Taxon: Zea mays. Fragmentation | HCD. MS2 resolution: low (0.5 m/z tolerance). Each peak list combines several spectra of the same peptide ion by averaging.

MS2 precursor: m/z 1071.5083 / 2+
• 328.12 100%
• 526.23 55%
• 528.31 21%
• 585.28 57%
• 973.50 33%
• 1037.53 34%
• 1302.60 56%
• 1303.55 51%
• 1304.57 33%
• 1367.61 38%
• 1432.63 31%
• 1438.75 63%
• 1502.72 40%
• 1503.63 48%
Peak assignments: y13+ 1303.55, y14+ 1432.63, y15+ 1503.63, b3+ 328.12, b5+ 526.23, y13+ 13C 1304.57
Peptide call: VLDTPIAEN[Deamidated]SFTGM[Oxidation]GVGAAM[Oxidation]K
Probability: 0.90
Mods: deamidation on N9, oxidation on M14 and oxidation on M20
Formula: C91H148N22O33S2
Theoretical neutral mass: 2141.0021 Da
Bonds covered: 5 of 20
Stretches of unproven order: V1-D3, T4-P5, N9-K21